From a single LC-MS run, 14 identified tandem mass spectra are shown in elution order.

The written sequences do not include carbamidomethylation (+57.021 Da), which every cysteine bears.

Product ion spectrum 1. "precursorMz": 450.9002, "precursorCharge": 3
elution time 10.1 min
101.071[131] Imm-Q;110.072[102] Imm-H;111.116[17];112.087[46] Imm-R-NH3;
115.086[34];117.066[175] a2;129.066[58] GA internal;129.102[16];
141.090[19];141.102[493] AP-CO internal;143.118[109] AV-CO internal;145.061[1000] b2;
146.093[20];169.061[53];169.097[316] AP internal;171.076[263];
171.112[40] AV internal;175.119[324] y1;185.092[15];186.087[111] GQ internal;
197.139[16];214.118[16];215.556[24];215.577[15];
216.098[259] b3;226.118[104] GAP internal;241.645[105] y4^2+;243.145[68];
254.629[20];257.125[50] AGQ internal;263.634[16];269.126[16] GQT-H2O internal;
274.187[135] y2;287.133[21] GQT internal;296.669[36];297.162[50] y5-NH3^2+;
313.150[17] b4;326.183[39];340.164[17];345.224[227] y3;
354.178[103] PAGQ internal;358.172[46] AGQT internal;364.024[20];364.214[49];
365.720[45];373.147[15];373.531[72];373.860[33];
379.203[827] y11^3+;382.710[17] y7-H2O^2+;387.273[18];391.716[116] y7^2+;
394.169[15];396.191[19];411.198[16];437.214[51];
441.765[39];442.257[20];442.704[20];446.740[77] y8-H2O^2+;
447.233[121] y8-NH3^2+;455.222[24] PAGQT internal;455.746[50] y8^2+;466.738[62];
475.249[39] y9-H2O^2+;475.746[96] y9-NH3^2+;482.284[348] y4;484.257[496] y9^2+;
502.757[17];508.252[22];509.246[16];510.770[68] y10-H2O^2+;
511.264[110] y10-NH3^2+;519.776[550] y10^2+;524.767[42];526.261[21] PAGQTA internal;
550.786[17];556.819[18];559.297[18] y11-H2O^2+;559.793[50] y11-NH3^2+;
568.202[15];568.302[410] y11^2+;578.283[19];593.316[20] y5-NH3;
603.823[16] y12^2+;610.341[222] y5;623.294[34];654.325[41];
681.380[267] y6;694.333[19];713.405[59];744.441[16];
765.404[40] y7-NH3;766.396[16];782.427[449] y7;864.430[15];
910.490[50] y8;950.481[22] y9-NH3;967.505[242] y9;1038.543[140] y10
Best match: SGAPAGQTAQHAVR (99%)

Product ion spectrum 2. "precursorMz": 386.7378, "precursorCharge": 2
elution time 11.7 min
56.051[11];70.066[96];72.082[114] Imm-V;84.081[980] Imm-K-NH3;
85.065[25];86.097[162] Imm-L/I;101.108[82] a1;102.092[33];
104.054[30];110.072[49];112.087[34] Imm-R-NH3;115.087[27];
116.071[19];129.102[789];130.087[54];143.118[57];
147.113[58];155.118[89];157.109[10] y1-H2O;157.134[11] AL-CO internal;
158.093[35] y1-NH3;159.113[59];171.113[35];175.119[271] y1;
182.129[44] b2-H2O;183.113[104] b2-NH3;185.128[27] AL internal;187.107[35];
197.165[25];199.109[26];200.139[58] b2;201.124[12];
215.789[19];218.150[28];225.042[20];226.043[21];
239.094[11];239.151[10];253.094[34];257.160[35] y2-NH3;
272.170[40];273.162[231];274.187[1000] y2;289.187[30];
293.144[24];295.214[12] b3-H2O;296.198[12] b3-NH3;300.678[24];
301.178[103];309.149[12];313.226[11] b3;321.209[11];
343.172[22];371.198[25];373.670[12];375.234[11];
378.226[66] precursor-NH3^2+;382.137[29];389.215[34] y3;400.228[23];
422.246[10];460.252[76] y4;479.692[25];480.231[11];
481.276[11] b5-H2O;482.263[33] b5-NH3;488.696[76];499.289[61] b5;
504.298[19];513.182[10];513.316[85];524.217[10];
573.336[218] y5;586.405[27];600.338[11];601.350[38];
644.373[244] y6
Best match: KALADVR (99%)

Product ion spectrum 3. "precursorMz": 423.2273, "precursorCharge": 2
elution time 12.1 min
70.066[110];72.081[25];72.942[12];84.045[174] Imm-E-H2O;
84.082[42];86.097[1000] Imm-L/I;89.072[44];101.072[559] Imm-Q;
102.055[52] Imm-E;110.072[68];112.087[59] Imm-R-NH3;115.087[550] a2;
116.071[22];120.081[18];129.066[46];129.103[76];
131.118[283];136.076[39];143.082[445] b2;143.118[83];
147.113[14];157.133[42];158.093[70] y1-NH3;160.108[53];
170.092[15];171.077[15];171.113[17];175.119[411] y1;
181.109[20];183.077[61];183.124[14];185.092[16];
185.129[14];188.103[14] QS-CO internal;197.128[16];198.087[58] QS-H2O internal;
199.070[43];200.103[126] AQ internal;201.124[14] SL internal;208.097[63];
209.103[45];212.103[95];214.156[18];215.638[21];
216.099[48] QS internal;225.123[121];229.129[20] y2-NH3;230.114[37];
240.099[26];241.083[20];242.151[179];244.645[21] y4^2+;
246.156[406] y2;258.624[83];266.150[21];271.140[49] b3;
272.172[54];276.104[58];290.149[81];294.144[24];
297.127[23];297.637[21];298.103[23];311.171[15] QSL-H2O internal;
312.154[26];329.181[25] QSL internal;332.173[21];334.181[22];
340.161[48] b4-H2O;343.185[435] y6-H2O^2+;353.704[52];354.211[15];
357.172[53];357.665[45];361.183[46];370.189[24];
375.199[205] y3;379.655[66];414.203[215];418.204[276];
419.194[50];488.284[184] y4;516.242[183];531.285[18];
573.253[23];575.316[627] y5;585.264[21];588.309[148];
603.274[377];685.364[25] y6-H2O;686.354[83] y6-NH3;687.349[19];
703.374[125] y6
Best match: AAQSLEAR (99%)

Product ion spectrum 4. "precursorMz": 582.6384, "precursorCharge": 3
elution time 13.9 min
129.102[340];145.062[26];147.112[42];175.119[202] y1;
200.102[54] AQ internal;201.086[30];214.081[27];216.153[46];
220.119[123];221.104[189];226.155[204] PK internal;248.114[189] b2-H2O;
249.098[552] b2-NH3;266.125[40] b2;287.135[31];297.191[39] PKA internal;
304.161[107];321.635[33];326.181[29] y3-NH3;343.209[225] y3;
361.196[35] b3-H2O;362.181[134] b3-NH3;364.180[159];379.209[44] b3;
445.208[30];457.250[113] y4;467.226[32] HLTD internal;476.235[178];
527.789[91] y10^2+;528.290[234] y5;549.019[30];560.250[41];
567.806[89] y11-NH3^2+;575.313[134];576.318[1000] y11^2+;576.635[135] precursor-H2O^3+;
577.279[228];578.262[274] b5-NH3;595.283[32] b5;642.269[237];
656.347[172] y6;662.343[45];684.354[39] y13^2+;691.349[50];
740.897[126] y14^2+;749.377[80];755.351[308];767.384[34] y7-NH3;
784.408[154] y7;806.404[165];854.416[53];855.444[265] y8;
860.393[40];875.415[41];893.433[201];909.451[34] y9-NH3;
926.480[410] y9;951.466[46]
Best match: QHLTDPKAAQQANPAR (99%)
Likely also present: TM(+15.99)GHAGAIVSGSSGTAQAK, charge 3, m/z 582.95; its peaks: y1 147.112, y6 575.313, b7 642.269, y7 662.343, y8 749.377, b8 755.351, y9 806.404, b9 854.416, y10 893.433

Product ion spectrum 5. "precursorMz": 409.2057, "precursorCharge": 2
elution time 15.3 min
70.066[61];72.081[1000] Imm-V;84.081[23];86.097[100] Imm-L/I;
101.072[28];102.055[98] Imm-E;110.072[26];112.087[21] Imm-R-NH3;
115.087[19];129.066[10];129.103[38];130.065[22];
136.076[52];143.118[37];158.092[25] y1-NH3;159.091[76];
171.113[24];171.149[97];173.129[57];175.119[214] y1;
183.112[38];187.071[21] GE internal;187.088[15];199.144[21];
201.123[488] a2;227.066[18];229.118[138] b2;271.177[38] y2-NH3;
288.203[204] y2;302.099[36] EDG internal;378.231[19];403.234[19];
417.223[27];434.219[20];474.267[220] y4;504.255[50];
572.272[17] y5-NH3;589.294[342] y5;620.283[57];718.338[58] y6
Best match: VEDGELR (99%)

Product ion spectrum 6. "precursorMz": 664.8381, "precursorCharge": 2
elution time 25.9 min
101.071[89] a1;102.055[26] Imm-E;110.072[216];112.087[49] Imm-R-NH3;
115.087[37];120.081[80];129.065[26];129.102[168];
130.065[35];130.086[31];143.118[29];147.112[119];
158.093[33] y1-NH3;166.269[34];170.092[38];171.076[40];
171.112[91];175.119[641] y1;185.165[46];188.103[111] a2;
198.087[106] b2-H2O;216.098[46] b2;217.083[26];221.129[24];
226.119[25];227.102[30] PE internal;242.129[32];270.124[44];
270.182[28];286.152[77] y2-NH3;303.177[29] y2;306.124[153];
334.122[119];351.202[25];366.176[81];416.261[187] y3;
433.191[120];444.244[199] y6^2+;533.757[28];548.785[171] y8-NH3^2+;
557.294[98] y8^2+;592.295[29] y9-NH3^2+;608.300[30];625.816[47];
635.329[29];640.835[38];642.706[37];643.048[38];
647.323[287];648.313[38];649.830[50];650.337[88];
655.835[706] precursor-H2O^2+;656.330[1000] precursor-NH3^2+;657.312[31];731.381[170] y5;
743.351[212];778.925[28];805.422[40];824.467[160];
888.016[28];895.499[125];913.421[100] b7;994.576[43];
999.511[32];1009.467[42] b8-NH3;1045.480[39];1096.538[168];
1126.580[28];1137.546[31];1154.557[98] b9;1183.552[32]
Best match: QSPERWELQR (99%)

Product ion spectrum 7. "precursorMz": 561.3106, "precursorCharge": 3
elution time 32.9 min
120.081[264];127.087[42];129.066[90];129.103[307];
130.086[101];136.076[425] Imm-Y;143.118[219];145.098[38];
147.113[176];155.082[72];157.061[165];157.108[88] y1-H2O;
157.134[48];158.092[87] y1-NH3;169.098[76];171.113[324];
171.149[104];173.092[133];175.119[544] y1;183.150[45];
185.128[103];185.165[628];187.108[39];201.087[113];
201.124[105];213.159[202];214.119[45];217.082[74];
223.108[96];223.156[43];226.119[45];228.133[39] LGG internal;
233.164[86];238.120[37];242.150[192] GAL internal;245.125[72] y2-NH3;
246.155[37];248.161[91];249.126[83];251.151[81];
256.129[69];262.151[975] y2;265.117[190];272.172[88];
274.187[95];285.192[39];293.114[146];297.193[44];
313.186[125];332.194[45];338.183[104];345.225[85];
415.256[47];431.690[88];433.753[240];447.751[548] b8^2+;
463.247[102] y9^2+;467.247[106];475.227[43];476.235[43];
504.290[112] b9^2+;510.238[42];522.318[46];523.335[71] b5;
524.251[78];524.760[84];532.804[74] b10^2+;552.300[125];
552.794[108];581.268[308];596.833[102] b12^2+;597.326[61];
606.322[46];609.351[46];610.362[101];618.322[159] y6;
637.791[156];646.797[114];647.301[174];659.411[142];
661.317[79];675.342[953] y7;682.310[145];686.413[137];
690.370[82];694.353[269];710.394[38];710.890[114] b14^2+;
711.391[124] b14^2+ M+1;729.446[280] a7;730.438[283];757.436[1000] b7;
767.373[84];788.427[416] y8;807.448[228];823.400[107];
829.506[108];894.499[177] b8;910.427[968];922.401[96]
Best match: RPIVGYAHLGGALDSR (99%)

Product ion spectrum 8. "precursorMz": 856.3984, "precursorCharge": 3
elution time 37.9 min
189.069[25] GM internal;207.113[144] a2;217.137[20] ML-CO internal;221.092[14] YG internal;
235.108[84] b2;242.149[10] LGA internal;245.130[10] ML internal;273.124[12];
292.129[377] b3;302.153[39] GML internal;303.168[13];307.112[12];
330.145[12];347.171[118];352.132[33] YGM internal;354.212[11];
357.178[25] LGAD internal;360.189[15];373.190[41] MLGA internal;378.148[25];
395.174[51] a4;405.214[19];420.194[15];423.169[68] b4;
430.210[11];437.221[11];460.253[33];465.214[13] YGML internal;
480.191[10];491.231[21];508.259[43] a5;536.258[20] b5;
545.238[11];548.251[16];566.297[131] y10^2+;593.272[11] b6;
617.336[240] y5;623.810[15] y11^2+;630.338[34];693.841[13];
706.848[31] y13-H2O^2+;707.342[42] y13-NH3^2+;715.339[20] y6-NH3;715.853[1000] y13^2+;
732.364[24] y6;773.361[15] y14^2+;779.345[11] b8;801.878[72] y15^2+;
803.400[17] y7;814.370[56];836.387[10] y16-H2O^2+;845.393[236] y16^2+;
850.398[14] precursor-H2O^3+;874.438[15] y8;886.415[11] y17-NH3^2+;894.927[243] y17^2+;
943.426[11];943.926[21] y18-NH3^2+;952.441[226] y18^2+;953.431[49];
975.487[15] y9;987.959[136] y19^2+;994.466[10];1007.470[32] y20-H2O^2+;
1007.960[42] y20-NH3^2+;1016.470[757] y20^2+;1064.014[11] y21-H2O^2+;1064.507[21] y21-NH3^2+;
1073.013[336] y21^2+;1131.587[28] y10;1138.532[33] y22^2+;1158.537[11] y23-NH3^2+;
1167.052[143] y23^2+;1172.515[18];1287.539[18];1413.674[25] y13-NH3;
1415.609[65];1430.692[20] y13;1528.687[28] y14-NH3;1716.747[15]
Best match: AYGMLGADVSGDPSDRTAADNQTVR (99%)

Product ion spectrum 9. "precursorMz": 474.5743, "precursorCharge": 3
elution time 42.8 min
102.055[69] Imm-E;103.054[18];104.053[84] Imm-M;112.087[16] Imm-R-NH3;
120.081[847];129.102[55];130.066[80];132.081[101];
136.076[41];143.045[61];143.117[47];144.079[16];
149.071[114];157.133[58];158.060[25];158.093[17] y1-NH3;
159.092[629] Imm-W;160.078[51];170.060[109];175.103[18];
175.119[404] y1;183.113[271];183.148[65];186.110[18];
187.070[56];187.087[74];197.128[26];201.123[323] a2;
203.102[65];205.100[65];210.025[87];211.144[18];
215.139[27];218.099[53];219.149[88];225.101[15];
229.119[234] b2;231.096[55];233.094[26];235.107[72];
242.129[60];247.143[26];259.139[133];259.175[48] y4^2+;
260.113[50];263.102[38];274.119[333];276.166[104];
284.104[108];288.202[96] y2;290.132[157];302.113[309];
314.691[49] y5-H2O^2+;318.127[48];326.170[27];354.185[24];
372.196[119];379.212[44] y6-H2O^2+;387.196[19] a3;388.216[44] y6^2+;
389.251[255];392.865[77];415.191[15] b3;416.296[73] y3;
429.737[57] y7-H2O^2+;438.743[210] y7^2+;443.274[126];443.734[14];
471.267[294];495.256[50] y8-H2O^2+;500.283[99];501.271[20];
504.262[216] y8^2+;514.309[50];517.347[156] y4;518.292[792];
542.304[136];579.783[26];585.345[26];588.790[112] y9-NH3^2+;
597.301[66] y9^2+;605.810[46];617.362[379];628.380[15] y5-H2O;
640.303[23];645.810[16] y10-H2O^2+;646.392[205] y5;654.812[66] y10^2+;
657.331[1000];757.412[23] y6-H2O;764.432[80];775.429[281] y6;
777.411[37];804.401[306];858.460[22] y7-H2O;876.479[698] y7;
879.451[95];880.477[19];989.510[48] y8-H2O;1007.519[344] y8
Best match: LDWMTEETKLR (99%)
Likely also present: RGASVADFVEITR, charge 3, m/z 474.26; its peaks: y2 276.166, b4 372.196, y3 389.251, b5 471.267, y4 518.292, b6 542.304, y5 617.362, b7 657.331, y6 764.432, b8 804.401, y7 879.451

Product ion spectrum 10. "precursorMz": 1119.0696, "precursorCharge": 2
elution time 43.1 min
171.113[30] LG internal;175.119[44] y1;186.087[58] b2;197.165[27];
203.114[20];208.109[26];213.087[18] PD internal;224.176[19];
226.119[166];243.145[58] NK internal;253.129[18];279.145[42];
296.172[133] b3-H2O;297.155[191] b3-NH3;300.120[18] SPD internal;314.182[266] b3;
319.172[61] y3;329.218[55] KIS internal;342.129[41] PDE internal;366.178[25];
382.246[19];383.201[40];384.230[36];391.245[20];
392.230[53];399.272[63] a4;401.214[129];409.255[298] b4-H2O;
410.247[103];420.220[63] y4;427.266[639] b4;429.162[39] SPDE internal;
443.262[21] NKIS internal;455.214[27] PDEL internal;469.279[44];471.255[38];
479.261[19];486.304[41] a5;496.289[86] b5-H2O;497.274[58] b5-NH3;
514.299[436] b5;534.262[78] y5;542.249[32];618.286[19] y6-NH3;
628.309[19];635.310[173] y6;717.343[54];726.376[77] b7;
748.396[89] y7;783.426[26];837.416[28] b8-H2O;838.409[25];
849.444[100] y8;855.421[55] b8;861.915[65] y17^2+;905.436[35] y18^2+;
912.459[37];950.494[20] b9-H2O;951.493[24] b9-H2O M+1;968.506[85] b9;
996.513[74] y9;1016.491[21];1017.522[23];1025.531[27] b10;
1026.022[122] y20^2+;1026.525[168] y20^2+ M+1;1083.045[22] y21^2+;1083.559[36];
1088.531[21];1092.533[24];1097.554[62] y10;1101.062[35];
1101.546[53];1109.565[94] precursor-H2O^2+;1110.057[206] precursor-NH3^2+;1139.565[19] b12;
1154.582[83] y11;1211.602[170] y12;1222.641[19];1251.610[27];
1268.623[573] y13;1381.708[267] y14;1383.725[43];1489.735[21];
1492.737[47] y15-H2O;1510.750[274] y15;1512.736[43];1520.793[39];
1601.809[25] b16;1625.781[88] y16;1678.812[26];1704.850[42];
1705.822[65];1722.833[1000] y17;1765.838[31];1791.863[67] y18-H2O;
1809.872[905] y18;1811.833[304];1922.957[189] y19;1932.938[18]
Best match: ANKISPDELGGGTFTLTNTGSR isolated at M+1 (90%)

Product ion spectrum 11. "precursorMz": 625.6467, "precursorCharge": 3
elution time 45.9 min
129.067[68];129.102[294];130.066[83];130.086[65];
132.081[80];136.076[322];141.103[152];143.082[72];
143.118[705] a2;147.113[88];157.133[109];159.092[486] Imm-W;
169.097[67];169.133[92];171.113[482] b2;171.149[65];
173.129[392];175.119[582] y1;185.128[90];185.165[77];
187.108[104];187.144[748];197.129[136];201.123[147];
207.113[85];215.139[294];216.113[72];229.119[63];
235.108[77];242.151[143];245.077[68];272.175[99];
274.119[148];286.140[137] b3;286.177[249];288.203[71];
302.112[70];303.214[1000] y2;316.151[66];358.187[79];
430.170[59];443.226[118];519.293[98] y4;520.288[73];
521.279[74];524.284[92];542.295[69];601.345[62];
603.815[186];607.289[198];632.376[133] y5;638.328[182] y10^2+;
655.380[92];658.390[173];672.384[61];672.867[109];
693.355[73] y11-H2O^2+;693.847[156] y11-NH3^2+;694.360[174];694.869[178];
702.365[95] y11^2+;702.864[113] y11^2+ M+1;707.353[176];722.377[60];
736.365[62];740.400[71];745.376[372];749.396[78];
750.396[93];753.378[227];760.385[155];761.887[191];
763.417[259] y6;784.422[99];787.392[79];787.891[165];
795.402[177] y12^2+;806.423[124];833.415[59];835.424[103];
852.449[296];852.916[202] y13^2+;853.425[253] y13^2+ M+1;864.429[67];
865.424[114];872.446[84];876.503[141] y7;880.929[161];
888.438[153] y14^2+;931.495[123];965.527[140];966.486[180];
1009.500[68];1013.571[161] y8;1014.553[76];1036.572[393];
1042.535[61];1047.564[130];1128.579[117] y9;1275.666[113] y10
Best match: VADWQFDHLMITDKR (99%)

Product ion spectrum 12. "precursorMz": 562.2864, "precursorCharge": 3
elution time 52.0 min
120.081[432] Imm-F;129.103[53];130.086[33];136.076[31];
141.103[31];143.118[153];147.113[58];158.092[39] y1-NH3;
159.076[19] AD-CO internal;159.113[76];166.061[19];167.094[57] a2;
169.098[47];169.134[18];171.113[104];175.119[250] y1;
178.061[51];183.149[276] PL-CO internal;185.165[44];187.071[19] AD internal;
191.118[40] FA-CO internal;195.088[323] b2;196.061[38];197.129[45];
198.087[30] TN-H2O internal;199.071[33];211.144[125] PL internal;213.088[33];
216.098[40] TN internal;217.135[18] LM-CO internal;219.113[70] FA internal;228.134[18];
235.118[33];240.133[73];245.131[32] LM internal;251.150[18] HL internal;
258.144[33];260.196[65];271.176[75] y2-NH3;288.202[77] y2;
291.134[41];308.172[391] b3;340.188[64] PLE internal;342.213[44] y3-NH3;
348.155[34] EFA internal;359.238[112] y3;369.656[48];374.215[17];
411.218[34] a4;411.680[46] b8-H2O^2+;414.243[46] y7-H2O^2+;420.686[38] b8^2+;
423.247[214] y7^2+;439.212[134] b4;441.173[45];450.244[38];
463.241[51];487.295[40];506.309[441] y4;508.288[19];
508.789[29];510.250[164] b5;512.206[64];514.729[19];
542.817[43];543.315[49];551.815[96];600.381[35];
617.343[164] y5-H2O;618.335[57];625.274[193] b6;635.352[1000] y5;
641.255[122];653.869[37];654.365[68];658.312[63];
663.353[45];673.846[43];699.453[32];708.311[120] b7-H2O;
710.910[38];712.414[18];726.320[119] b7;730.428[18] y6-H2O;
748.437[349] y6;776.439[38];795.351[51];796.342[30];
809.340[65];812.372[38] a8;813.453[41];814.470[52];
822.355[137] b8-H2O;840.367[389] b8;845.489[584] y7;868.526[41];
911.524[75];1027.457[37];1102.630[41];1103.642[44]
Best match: GHLMADTNPLEFAIR (99%)

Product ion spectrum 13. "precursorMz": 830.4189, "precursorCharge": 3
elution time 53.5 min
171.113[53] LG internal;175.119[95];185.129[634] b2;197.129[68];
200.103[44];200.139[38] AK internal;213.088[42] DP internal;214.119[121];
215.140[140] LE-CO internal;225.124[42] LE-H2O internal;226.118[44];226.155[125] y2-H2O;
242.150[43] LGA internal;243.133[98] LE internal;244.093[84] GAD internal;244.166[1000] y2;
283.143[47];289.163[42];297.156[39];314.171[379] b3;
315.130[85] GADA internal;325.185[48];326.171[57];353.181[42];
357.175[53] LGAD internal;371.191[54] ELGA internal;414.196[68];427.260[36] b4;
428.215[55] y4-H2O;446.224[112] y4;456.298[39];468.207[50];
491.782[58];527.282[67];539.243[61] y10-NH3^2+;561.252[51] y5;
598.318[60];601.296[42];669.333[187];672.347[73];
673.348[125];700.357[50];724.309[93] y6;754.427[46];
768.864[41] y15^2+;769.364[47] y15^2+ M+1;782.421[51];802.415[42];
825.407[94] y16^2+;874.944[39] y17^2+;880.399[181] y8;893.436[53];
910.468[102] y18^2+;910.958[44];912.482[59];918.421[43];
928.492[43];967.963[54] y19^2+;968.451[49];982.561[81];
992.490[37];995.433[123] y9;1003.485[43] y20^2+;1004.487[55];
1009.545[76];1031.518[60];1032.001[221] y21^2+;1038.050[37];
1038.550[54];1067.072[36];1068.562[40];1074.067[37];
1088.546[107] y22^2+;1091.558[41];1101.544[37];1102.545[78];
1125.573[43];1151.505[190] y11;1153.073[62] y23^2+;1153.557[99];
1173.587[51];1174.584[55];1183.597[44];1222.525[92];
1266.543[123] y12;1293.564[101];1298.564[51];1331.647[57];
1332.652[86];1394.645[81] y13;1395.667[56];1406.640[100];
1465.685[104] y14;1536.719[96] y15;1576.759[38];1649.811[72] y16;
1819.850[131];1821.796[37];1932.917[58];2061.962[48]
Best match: ALELGADAVLAAKDGVDGVYDSDPK (99%)

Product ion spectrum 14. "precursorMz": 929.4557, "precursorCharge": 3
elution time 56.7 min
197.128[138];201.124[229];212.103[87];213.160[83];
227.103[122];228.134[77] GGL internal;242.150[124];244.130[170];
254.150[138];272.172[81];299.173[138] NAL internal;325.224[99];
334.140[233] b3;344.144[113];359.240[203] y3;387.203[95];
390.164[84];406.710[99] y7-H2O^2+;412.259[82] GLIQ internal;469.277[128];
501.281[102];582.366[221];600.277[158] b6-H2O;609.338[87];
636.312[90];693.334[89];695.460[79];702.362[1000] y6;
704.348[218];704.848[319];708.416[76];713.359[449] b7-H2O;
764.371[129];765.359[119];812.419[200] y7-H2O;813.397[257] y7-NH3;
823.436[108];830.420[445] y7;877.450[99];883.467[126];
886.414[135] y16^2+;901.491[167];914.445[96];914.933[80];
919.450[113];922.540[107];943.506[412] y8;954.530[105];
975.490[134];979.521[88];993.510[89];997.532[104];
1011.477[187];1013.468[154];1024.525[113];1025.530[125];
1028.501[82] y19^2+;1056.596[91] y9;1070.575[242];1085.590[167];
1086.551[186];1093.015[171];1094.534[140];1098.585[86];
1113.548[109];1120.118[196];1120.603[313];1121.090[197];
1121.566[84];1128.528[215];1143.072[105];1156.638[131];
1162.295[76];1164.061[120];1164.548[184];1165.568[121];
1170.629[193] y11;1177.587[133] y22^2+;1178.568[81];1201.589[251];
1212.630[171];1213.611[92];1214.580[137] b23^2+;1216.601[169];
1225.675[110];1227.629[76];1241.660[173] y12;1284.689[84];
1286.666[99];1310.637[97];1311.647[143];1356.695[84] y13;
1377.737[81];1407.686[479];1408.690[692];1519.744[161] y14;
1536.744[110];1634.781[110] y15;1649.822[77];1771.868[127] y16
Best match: EGFVNALNAVHDYDAGGLIQPMDIAR (99%)

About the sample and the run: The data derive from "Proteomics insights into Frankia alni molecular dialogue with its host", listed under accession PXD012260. Source organism: Frankia alni ACN14a. Recorded for this sample: strain: ACN14a. Proteolytic enzyme: trypsin. The instrument in this experiment was Q Exactive.